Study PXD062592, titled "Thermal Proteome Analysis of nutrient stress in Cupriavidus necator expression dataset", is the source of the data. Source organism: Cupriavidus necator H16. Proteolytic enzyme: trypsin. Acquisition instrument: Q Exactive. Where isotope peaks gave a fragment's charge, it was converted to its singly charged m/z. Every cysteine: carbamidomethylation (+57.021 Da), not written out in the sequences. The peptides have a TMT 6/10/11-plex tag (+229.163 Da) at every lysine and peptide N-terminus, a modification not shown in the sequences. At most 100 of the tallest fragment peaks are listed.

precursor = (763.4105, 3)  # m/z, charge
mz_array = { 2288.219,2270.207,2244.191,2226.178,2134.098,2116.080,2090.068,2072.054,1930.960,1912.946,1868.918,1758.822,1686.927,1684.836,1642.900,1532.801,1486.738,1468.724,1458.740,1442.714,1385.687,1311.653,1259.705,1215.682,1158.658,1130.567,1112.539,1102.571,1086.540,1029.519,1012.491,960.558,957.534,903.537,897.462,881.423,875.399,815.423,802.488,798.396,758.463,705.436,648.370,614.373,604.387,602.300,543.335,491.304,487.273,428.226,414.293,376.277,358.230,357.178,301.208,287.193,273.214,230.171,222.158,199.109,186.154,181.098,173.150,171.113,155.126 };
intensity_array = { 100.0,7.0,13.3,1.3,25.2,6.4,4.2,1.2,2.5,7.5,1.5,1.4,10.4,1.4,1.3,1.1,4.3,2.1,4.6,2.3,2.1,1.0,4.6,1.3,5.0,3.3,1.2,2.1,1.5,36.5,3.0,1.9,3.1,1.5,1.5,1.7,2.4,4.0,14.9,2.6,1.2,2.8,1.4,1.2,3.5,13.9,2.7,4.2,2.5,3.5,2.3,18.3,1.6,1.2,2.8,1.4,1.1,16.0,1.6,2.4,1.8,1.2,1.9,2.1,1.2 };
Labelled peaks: 376.277 y1 +K, 491.304 y2 +D, 604.387 y3 +L, 705.436 y4 +T, 802.488 y5 +P, 903.537 y6 +T, 960.558 y7 +G, 1158.658 y9 +PT, 1259.705 y10 +T, 1686.927 y14, 287.193 b1 +G, 358.230 b2 +A, 487.273 b3 +E, 602.300 b4 +D, 815.423 b6 +GR, 1029.519 b8 +VD, 1130.567 b9 +T, 1385.687 b12 +PTG, 1486.738 b13 +T, 1684.836 b15 +PT, 1912.946 b17 +LD, 798.396 b6-NH3, 897.462 b7-NH3, 1012.491 b8-NH3, 1468.724 b13-H2O, 1102.571 a9, 1458.740 a13, 2288.219 prec, 171.113 internal-TP-CO, 181.098 internal-TP-H2O, 199.109 internal-TP, 357.178 internal-TPTG, 428.226 internal-DGRV, 230.171 tag ion
Call: GAEDGRVDTPTGTPTLDK, probability 99%
Elemental formula: C91[13C]8H164N24[15N]2O35 | Monoisotopic mass: 2287.2061 Da | Precursor error: +1.5 ppm | Backbone bonds with an ion: 14 of 17 | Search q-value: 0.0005 | Protein match: ATP-dependent Clp protease ATP-binding subunit (clpC2, Q0K1F3) | Protein positions: 232-249 | Measured neutral mass: 2287.210 Da | Order not fixed by the main ion series: G5-R6, V7-D8, P10-T11